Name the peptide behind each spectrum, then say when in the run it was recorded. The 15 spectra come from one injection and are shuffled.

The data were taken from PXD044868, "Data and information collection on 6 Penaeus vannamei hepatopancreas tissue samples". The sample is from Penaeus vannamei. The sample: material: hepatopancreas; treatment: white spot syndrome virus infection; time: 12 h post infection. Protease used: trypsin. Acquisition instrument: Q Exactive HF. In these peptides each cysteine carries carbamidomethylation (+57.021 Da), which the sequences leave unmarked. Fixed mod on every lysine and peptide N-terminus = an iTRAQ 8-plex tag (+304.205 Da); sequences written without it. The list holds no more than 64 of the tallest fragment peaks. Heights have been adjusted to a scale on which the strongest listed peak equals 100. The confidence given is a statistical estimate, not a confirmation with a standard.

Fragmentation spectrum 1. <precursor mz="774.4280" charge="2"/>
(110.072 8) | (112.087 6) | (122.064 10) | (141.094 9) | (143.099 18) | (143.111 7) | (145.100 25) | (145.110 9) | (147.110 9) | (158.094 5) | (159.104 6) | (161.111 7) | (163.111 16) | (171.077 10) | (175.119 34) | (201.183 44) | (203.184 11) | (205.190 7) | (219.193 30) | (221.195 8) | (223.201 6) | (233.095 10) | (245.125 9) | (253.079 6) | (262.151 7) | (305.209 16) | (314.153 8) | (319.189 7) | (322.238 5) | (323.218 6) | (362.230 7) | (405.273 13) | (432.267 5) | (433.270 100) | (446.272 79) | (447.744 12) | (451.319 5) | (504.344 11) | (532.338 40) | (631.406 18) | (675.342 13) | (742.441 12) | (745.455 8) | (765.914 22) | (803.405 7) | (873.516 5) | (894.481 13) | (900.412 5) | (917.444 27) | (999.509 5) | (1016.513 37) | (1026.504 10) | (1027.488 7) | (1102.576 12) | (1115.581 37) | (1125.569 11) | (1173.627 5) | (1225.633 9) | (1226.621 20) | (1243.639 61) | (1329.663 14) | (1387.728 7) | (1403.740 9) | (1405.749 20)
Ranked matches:
1) QVVNQGGDALSR - firm, 99%
Matched peaks:
- b1, 433.270
- y4, 446.272
- b2, 532.338
- y10, 1016.513
- y11, 1115.581
- y1, 175.119
- y9, 917.444
- parent-NH3 2+, 765.914
- b3, 631.406
- y7, 675.342
- a1, 405.273
- b8, 1102.576
- a2, 504.344
- y2-NH3, 245.125
- b4, 745.455
- y8, 803.405
- y2, 262.151
- immonium R-NH3, 112.087
- y1-NH3, 158.094
- b5, 873.516
- b9, 1173.627
- y9-NH3, 900.412
Recorded at 25.0 min

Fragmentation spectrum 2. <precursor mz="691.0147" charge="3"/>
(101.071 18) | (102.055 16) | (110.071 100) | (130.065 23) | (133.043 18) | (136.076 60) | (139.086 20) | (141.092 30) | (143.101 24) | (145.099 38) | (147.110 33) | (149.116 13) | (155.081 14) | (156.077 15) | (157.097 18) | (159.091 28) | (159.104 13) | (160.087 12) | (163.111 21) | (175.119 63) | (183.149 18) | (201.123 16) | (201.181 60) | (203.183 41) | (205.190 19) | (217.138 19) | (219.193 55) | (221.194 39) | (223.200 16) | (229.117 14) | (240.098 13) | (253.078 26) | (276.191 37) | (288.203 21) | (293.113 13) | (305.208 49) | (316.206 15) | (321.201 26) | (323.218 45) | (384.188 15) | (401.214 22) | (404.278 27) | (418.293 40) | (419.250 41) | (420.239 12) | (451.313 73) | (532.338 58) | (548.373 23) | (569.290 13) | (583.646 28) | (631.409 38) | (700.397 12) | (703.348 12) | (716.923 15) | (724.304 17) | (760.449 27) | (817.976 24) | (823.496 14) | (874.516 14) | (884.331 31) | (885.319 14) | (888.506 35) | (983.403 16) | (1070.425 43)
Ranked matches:
1) NIVEQISVCCYPER - firm, 99%
Matched peaks:
- y1, 175.119
- immonium Y, 136.076
- b2, 532.338
- y8, 1070.425
- b1, 419.250
- b3, 631.409
- b5, 888.506
- y6, 884.331
- b4, 760.449
- y3, 401.214
- immonium C(cam), 133.043
- immonium Q, 101.071
- y5, 724.304
- immonium E, 102.055
- y7, 983.403
- y3-NH3, 384.188
Recorded at 43.0 min

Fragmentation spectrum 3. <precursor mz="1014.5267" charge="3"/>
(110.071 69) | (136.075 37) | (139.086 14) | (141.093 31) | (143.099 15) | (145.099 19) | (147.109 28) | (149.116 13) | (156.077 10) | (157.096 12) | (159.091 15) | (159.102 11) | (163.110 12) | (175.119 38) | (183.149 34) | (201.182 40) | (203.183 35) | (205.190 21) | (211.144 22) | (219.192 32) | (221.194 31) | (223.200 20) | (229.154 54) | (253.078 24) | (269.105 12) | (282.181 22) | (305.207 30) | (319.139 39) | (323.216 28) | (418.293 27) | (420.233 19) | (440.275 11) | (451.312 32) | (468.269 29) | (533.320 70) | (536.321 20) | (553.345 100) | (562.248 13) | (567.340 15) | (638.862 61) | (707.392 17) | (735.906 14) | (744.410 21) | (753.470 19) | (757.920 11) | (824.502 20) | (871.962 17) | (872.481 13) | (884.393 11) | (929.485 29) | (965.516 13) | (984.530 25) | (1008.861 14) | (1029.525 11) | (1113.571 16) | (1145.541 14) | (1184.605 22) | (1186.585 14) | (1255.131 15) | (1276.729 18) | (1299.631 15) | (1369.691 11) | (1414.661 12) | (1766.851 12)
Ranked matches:
1) LDYRPVIDHTLDDAECATVPPAIR - firm, 99%
Matched peaks:
- y5, 553.345
- b2, 533.320
- immonium H, 110.071
- b8 2+, 638.862
- y1, 175.119
- immonium Y, 136.075
- b13 2+, 929.485
- b1, 418.293
- y9, 984.530
- internal-PAI, 282.181
- y11, 1184.605
- y8, 824.502
- y5-NH3, 536.321
- y7, 753.470
- b8, 1276.729
- b12 2+, 871.962
- b9 2+, 707.392
- y10, 1113.571
- y12, 1299.631
- y22 2+, 1255.131
- b18-H2O 2+, 1186.585
- parent-NH3 3+, 1008.861
- y13, 1414.661
- b10 2+, 757.920
- b15 2+, 1029.525
Recorded at 47.9 min

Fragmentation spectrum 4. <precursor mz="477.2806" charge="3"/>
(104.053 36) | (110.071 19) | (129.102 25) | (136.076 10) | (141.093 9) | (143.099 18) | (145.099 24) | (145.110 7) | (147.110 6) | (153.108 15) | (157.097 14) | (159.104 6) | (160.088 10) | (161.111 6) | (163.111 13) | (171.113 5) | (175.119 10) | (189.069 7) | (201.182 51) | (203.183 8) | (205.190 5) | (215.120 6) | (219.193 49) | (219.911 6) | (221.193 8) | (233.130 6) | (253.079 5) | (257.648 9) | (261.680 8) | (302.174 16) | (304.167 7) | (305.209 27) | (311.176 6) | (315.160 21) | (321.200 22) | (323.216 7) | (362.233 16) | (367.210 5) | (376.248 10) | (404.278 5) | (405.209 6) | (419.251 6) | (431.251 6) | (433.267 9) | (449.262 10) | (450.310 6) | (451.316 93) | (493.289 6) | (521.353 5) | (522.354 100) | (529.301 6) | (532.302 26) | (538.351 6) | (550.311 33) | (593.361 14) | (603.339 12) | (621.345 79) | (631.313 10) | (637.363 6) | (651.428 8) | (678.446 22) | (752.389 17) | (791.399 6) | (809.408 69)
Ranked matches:
1) GSTAMGVAK - firm, 99%
Matched peaks:
- y2, 522.354
- y1, 451.316
- b4, 621.345
- b6, 809.408
- immonium M, 104.053
- b3, 550.311
- cleaved tag, 305.209
- b3-H2O, 532.302
- internal-GV-CO, 129.102
- y4, 678.446
- b5, 752.389
- b1, 362.233
- internal-GV, 157.097
- b4-H2O, 603.339
- b2, 449.262
- y2 2+, 261.680
- internal-MG, 189.069
- b2-H2O, 431.251
- b6-H2O, 791.399
- internal-VA, 171.113
Recorded at 24.9 min

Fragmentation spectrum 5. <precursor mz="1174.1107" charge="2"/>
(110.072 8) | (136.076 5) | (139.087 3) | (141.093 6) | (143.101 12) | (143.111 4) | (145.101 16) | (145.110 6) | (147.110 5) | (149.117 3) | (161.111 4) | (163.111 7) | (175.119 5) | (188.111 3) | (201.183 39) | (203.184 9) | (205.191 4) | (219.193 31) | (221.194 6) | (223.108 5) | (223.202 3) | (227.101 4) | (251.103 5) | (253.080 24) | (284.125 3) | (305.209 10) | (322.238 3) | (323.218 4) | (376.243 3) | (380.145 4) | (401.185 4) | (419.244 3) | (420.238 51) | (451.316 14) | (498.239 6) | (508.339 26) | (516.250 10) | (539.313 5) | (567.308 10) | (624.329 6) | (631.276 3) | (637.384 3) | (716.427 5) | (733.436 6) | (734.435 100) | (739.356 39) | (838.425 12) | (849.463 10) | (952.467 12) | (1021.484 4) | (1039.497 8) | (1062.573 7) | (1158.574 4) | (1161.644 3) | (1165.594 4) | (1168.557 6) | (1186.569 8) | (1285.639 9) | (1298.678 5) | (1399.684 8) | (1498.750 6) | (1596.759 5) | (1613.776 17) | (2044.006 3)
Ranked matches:
1) DFGDVNSFVNVDPEGK - firm, 99%
Matched peaks:
- y4, 734.435
- b1, 420.238
- b4, 739.356
- y2, 508.339
- b12, 1613.776
- y1, 451.316
- b6, 952.467
- b5, 838.425
- y5, 849.463
- b2, 567.308
- b9, 1285.639
- b8, 1186.569
- b7, 1039.497
- b10, 1399.684
- y7, 1062.573
- b3, 624.329
- b8-H2O, 1168.557
- b11, 1498.750
- a2, 539.313
- b12-NH3, 1596.759
- y4-H2O, 716.427
- b7-H2O, 1021.484
- parent-NH3 2+, 1165.594
- internal-PE, 227.101
- a8, 1158.574
- y8, 1161.644
- y3, 637.384
- internal-PEG, 284.125
Recorded at 46.2 min

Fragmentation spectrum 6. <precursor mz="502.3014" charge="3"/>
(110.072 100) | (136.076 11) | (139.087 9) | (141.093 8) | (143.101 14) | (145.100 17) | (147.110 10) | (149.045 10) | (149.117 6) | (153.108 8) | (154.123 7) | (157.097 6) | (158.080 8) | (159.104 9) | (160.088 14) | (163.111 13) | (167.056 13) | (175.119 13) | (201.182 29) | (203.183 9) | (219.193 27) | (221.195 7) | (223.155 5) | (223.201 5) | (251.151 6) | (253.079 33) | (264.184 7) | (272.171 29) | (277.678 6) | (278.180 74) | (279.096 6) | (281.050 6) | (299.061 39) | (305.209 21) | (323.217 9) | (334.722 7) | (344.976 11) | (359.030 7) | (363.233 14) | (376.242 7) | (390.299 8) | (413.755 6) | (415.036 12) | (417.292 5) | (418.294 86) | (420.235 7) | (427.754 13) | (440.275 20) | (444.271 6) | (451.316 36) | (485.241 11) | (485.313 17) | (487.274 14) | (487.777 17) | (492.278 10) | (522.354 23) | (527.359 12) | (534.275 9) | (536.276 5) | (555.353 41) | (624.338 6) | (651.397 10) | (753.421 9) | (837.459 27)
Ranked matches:
1) IHIGEEAK - firm, 99%
Matched peaks:
- immonium H, 110.072
- b1, 418.294
- b2 2+, 278.180
- b2, 555.353
- y1, 451.316
- y5, 837.459
- y2, 522.354
- cleaved tag, 305.209
- b4 2+, 363.233
- b5 2+, 427.754
- a2, 527.359
- b6 2+, 492.278
- y3, 651.397
- a1, 390.299
- b3 2+, 334.722
- internal-HI, 251.151
- internal-HI-CO, 223.155
Recorded at 27.1 min

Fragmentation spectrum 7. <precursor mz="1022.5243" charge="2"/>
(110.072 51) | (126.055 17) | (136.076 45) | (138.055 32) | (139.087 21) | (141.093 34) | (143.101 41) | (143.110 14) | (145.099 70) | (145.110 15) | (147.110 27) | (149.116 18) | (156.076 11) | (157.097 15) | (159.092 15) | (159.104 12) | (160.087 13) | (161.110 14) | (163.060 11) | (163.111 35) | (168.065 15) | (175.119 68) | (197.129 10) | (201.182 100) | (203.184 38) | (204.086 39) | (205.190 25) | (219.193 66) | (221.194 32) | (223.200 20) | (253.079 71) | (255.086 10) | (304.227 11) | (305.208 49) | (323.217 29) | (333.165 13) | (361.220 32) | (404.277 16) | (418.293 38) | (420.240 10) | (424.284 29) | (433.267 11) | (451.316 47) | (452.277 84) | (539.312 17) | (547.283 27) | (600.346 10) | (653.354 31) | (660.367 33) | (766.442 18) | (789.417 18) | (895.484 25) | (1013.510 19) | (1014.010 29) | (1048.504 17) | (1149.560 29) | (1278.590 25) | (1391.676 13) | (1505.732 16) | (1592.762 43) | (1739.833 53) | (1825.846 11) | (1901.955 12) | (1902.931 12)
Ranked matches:
1) FSNLETCVEIGESVR - firm, 99%
Matched peaks:
- b1, 452.277
- y1, 175.119
- y14, 1592.762
- y6, 660.367
- y3, 361.220
- b3, 653.354
- y10, 1149.560
- a1, 424.284
- parent-NH3 2+, 1014.010
- y5, 547.283
- b5, 895.484
- y11, 1278.590
- parent-H2O 2+, 1013.510
- y7, 789.417
- b4, 766.442
- y9, 1048.504
- b2, 539.312
- y13, 1505.732
- y12, 1391.676
Recorded at 47.6 min

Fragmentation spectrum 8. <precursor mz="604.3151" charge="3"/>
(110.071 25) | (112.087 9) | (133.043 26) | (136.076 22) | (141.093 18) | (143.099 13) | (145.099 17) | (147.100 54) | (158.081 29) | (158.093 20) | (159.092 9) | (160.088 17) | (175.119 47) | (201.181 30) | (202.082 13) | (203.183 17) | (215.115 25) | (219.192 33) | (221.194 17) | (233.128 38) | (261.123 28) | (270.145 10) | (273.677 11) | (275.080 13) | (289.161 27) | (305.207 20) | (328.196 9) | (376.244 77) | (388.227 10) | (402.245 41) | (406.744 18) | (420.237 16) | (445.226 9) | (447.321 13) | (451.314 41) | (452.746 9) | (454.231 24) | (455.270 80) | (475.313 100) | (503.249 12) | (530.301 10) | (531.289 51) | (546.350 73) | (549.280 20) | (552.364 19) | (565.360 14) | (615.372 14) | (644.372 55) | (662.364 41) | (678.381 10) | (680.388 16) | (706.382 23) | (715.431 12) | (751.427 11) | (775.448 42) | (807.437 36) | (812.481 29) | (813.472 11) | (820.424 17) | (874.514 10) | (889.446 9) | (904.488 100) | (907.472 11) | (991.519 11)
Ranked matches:
1) AVACNSPYIEIGGR - firm, 99%
Matched peaks:
- y8, 904.488
- b2, 475.313
- b1, 376.244
- b3, 546.350
- y6, 644.372
- y5, 531.289
- y1, 175.119
- y4, 402.245
- internal-PY-CO, 233.128
- y7, 807.437
- internal-PY, 261.123
- y3, 289.161
- immonium C(cam), 133.043
- y2-NH3, 215.115
- b4, 706.382
- immonium Y, 136.076
- y1-NH3, 158.093
- b5, 820.424
- internal-NS, 202.082
- internal-CN, 275.080
- a2, 447.321
- internal-PYIE, 503.249
- y9, 991.519
- immonium R-NH3, 112.087
- b6-H2O, 889.446
- y8 2+, 452.746
Recorded at 37.3 min

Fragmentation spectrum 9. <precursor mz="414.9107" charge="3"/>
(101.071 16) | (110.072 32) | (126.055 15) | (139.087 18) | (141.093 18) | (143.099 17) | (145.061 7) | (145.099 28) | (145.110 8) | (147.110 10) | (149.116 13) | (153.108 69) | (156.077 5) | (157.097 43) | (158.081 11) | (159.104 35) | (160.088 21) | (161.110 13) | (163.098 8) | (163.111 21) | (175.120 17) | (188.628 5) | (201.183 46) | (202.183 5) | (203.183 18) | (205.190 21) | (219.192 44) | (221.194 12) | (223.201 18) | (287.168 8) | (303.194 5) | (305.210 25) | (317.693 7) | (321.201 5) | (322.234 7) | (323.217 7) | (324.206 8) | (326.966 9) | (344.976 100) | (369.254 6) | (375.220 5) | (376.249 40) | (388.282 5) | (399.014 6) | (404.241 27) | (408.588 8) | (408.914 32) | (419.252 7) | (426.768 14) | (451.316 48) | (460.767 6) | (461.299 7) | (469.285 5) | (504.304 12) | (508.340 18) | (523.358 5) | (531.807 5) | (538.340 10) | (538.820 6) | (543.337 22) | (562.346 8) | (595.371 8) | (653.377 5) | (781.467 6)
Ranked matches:
1) AQSGSGK - firm, 98%
Matched peaks:
- y1, 451.316
- b1, 376.249
- parent-H2O 3+, 408.914
- cleaved tag, 305.210
- y2, 508.340
- immonium Q, 101.071
- b2, 504.304
- y3, 595.371
- y4-H2O 2+, 317.693
Recorded at 13.5 min

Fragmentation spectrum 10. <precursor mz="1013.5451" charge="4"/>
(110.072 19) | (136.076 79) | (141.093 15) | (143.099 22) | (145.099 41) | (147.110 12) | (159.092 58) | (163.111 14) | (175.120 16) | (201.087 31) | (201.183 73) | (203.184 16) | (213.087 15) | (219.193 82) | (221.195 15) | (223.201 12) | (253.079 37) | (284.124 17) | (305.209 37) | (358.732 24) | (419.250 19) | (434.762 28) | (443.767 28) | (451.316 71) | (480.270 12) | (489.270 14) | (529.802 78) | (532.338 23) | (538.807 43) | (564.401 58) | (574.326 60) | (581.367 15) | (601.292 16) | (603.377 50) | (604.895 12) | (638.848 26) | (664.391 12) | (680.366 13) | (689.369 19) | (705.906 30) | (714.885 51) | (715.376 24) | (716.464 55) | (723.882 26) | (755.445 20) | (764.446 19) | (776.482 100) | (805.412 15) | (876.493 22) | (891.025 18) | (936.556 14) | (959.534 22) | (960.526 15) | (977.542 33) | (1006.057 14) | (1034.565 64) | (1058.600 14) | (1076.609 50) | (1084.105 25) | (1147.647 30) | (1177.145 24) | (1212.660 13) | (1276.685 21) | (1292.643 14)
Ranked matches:
1) NLAICTVAETSYAWVGDDAMEIQKPDIK - good, 90%
Matched peaks:
- y4, 776.482
- immonium Y, 136.076
- y1, 451.316
- y13 2+, 1034.565
- immonium W, 159.092
- y2, 564.401
- b4, 716.464
- b7, 1076.609
- b3, 603.377
- b6, 977.542
- internal-AE, 201.087
- b8, 1147.647
- y14 2+, 1084.105
- y15 2+, 1177.145
- b2, 532.338
- b5, 876.493
- b6-H2O, 959.534
- b9, 1276.685
- b1, 419.250
- y10 2+, 891.025
- internal-PD, 213.087
- b6-NH3, 960.526
- b7-H2O, 1058.600
- y12 2+, 1006.057
- y16 2+, 1212.660
- y5 2+, 604.895
Recorded at 54.1 min

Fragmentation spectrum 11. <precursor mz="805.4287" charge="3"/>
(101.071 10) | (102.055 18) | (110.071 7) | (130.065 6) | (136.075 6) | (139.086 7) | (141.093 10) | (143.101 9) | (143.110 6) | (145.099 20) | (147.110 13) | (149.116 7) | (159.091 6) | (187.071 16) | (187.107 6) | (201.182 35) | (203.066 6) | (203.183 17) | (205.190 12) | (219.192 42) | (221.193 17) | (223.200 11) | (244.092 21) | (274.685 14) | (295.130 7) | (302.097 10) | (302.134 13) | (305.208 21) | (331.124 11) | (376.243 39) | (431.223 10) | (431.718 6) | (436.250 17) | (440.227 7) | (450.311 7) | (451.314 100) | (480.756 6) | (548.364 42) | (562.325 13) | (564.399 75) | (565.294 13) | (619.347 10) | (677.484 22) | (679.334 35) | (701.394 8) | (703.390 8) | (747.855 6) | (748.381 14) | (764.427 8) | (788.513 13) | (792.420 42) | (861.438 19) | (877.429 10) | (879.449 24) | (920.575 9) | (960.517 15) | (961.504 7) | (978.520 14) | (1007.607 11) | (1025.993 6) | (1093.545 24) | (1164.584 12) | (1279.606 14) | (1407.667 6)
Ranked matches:
1) MENISVDADQSDQLLK - firm, 99%
Matched peaks:
- y1, 451.314
- y2, 564.399
- b4, 792.420
- b3, 679.334
- b7, 1093.545
- b5, 879.449
- y3, 677.484
- internal-EN, 244.092
- b5-H2O, 861.438
- immonium E, 102.055
- b1, 436.250
- internal-DA, 187.071
- b6-H2O, 960.517
- b9, 1279.606
- b6, 978.520
- b2, 565.294
- internal-SVD, 302.134
- y4-NH3, 788.513
- b8, 1164.584
- internal-DQS, 331.124
- y6, 1007.607
- immonium Q, 101.071
- internal-DAD, 302.097
- y5, 920.575
- a4, 764.427
- internal-SV, 187.107
- internal-SD, 203.066
- b10, 1407.667
Recorded at 43.0 min

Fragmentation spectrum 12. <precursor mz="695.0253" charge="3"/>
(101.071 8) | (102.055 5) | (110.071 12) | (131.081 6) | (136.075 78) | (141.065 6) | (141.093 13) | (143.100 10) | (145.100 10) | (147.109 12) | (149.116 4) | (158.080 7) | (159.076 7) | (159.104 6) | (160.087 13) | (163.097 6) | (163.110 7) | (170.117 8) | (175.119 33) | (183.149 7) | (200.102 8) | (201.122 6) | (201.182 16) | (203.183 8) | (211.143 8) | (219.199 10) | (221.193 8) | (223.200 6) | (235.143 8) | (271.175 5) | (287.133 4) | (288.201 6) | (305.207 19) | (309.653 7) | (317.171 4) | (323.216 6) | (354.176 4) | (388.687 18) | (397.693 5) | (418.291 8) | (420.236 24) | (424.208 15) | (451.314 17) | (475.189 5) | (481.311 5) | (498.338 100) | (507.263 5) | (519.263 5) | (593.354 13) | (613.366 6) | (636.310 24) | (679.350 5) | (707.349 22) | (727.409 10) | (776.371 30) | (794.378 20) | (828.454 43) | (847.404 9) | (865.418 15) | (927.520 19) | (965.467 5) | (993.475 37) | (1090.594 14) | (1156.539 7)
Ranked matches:
1) DSEASAQYVTNDPIIR - firm, 99%
Matched peaks:
- y4, 498.338
- immonium Y, 136.075
- y7, 828.454
- b7, 993.475
- y1, 175.119
- b5-H2O, 776.371
- b1, 420.236
- b3, 636.310
- b4, 707.349
- b5, 794.378
- y8, 927.520
- b6, 865.418
- y9, 1090.594
- y6, 727.409
- b6-H2O, 847.404
- internal-AQ, 200.102
- internal-PI, 211.143
- immonium Q, 101.071
- b8, 1156.539
- internal-AS, 159.076
- internal-PI-CO, 183.149
- internal-VT, 201.122
- y2, 288.201
- internal-AS-CO, 131.081
- y5, 613.366
- internal-AS-H2O, 141.065
- y4-NH3, 481.311
- y2-NH3, 271.175
- a4, 679.350
- immonium E, 102.055
- b2, 507.263
- internal-SAQ, 287.133
Recorded at 37.0 min

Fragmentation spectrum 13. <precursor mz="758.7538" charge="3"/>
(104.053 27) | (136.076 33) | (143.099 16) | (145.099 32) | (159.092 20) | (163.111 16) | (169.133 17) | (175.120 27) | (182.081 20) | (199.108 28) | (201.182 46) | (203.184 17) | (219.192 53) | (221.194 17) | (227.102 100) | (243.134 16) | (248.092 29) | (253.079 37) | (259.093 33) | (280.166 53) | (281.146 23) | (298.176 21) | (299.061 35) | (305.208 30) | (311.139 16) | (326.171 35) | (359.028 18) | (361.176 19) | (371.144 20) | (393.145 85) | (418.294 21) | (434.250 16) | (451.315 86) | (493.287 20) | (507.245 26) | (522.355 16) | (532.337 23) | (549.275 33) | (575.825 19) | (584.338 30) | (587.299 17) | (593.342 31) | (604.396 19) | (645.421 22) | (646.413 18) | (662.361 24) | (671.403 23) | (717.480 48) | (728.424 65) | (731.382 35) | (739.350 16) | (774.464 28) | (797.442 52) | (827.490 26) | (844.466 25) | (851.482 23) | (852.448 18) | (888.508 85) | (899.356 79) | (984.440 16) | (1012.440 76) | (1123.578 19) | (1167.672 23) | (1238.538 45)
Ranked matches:
1) NILENPVTMMVGGYK - firm, 99%
Matched peaks:
- y1, 451.315
- b5, 888.508
- y4, 728.424
- internal-PVT-H2O, 280.166
- immonium Y, 136.076
- b4, 774.464
- immonium M, 104.053
- y5, 827.490
- b8-H2O, 1167.672
- b2, 532.337
- y3, 671.403
- b3, 645.421
- internal-PVT, 298.176
- y8-NH3 2+, 587.299
Recorded at 54.4 min

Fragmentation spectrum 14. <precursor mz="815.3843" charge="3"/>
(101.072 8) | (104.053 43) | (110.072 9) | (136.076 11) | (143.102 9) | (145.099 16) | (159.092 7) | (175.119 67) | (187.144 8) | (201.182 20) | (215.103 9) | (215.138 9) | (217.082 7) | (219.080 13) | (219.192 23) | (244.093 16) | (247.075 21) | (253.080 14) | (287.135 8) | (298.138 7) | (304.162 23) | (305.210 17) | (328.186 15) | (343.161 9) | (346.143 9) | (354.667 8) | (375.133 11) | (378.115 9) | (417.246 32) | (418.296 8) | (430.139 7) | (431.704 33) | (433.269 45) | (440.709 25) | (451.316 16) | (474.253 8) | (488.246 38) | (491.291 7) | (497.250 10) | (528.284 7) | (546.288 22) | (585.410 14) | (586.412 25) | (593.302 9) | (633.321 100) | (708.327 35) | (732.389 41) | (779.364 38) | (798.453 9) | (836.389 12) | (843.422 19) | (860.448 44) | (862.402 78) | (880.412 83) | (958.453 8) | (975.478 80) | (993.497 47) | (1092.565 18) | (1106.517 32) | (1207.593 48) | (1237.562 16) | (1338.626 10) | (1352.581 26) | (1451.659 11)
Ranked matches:
1) QCDATIVDMMDQVSEIER - firm, 99%
Matched peaks:
- y5, 633.321
- b5, 880.412
- y8, 975.478
- b5-H2O, 862.402
- y1, 175.119
- b8, 1207.593
- b6, 993.497
- b1, 433.269
- y7, 860.448
- immonium M, 104.053
- y6, 732.389
- y8 2+, 488.246
- b4, 779.364
- b3, 708.327
- y9, 1106.517
- y3, 417.246
- y11, 1352.581
- y2, 304.162
- y4, 546.288
- internal-DM, 247.075
- y7-NH3, 843.422
- b7, 1092.565
- cleaved tag, 305.210
- y10, 1237.562
- internal-DQ, 244.093
- internal-IVD, 328.186
- internal-DM-CO, 219.080
- internal-MDQ, 375.133
- y12, 1451.659
- b9, 1338.626
- internal-VD, 215.103
- b2, 593.302
- internal-DQV, 343.161
- internal-DMM, 378.115
- internal-VDM, 346.143
- internal-TI, 215.138
- y2-NH3, 287.135
- y8-NH3, 958.453
- immonium Q, 101.072
- internal-TI-CO, 187.144
- internal-SE, 217.082
Recorded at 54.9 min

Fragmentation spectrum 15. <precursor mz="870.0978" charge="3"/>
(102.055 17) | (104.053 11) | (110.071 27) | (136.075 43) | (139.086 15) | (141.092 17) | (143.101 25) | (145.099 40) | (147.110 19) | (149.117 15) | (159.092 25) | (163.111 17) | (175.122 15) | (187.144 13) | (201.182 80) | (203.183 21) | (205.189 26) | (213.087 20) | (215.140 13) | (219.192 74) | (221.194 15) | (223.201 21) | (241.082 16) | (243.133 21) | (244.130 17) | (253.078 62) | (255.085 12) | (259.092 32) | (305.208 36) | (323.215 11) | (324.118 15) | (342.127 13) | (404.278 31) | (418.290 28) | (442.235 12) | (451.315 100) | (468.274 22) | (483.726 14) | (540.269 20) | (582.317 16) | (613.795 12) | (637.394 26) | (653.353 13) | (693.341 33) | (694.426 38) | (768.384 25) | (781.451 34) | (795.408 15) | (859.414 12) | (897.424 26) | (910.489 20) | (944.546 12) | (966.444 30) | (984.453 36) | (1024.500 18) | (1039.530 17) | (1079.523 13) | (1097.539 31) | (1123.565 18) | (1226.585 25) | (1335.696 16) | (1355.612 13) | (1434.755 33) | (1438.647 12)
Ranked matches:
1) YNADESLEETLEESGWK - firm, 99%
Matched peaks:
- y1, 451.315
- immonium Y, 136.075
- y3, 694.426
- b6, 984.453
- y4, 781.451
- b7, 1097.539
- b6-H2O, 966.444
- b5, 897.424
- y2, 637.394
- b8, 1226.585
- immonium W, 159.092
- b4, 768.384
- b1, 468.274
- y5, 910.489
- y6, 1039.530
- immonium E, 102.055
- b2, 582.317
- b3, 653.353
- b7-H2O, 1079.523
- b9, 1355.612
- b10-H2O, 1438.647
Recorded at 52.0 min